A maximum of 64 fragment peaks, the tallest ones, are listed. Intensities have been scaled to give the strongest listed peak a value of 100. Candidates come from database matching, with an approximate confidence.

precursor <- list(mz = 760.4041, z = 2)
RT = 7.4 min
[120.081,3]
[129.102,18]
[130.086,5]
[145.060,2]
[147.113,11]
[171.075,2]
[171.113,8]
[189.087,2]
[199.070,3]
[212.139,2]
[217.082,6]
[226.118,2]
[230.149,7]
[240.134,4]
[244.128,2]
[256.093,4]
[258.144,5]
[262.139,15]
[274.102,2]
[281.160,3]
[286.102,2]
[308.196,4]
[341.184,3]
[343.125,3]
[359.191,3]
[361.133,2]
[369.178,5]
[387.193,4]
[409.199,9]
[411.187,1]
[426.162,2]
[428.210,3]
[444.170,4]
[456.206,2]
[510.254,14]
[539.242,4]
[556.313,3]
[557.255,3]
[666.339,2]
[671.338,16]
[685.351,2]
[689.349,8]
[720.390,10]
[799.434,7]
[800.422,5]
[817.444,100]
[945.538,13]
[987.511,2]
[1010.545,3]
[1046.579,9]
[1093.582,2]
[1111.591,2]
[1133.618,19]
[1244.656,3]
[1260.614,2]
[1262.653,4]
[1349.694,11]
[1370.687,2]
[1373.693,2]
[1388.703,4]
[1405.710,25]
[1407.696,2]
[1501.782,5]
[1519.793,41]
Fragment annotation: 147.11 is y_1 +K | 262.14 is y_2 +D | 510.25 is y_4 +TF | 720.39 is y_6 +PI | 817.44 is y_7 +P | 945.54 is y_8 +K | 1046.58 is y_9 +T | 1133.62 is y_10 +S | 1262.65 is y_11 +E | 1349.69 is y_12 +S | 171.11 is b_2 +IG | 258.14 is b_3 +S | 800.42 is b_8 | 1010.55 is b_10 +PI | 1111.59 is b_11 +T | 1373.69 is b_13 +FD | 129.10 is y_1-H2O | 130.09 is y_1-NH3 | 244.13 is y_2-H2O | 799.43 is y_7-H2O | 1244.66 is y_11-H2O | 666.34 is y_12-H2O^2 | 1388.70 is y_13-H2O | 240.13 is b_3-H2O | 369.18 is b_4-H2O | 456.21 is b_5-H2O | 557.26 is b_6-H2O | 685.35 is b_7-H2O | 1093.58 is b_11-H2O | 230.15 is a_3 | 1519.79 is prec | 145.06 is internal GS | 171.08 is internal ST-H2O | 189.09 is internal ST | 199.07 is internal SE-H2O | 217.08 is internal SE | 256.09 is internal GSE-H2O | 274.10 is internal GSE | 308.20 is internal PPI | 361.13 is internal GSES | 556.31 is internal PPITF | 671.34 is internal PPITFD | 120.08 is imm(F)
Peptide: IGSESTKPPITFDK (confidence 0.99)
Molecular formula: C68H110N16O23
Mass error: +0.4 ppm
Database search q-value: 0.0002
Neutral mass: 1518.794 Da

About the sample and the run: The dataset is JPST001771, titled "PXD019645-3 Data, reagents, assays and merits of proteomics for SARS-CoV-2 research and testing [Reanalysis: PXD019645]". The study provides deep proteomes of cell line models used in SARS-CoV-2 research (Calu-3, Caco-2, ACE2-transfected A549, Vero E6) and follows proteome changes upon SARS-CoV-2 infection of Vero E6 cells. It also builds spectral libraries for DIA and PRM assays of viral proteins. Recorded for this sample: material: cells. The protease used was trypsin. Acquisition was done on Orbitrap Fusion Lumos.